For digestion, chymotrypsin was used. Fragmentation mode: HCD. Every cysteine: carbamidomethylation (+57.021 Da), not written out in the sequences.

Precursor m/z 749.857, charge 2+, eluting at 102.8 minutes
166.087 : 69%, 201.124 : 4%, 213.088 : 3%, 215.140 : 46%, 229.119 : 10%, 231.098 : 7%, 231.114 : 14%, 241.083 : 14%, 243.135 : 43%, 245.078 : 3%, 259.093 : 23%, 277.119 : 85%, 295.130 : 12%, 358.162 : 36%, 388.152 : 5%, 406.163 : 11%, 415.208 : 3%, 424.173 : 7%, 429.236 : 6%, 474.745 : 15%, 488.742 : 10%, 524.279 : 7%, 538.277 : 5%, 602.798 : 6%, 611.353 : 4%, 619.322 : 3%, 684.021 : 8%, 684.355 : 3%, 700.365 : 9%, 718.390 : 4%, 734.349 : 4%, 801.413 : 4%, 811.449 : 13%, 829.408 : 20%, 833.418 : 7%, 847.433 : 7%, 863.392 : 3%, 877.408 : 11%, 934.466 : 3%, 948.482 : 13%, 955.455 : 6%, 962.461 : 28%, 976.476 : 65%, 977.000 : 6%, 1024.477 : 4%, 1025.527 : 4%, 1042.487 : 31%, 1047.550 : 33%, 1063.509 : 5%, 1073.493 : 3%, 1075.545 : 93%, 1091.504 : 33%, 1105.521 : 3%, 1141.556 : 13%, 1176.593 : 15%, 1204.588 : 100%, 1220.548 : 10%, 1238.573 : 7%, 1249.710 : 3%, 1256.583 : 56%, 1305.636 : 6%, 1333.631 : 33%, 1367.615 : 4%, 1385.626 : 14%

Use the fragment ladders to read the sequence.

Precursor neutral mass is 1497.699 Da (m/z 749.857, charge state 2+).

y-ion ladder, read starting at the C-terminus, from H2O plus a proton (19.018):
y1 166.087: +147.069 = F
y2 295.130: +129.043 = E
y3 424.173: +129.043 = E
y? 955.455: +531.282 = a stretch that the mass alone does not identify
y? 1042.487: +87.032 = S
y? 1141.556: +99.069 = V
y? 1256.583: +115.027 = D
y? 1385.626: +129.043 = E
Last y ion to whole peptide (MH+): 113.08 = L/I

From a start of one proton (1.007), the b ions read from the N-terminal end:
b2 243.135: +242.128 = a gap that could be E + L/I, or K + N
b3 358.162: +115.027 = D
b? 700.365: +342.203 = a stretch that the mass alone does not identify
b? 829.408: +129.043 = E
b? 976.476: +147.068 = F
b? 1075.545: +99.069 = V
b? 1204.588: +129.043 = E
b? 1333.631: +129.043 = E
Gap from the last b ion to MH+ - H2O: 147.07 = F

b 700.365 plus y 955.455 differs from the neutral mass plus two protons by 156.11 = R

Calculated mass 1497.699 Da; matched peptide IEDVSREFVEEF. The steps do not tell L from I, so the letters chosen there are not shown by the ladders.

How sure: 99%
Assignments:
- 166.087: y1
- 201.124: int(VE-CO)
- 215.140: a2
- 229.119: int(VE)
- 231.098: int(EE-CO)
- 241.083: int(EE-H2O)
- 243.135: b2
- 245.078: int(ED)
- 259.093: int(EE)
- 277.119: y2-H2O
- 295.130: y2
- 358.162: b3
- 406.163: y3-H2O
- 415.208: b7++
- 424.173: y3
- 488.742: b8++
- 538.277: b9++
- 602.798: b10++
- 700.365: b6
- 801.413: a7
- 829.408: b7
- 948.482: a8
- 955.455: y7
- 976.476: b8
- 1024.477: y8-H2O
- 1042.487: y8
- 1047.550: a9
- 1075.545: b9
- 1141.556: y9
- 1176.593: a10
- 1204.588: b10
- 1238.573: y10-H2O
- 1256.583: y10
- 1305.636: a11
- 1333.631: b11
- 1367.615: y11-H2O
- 1385.626: y11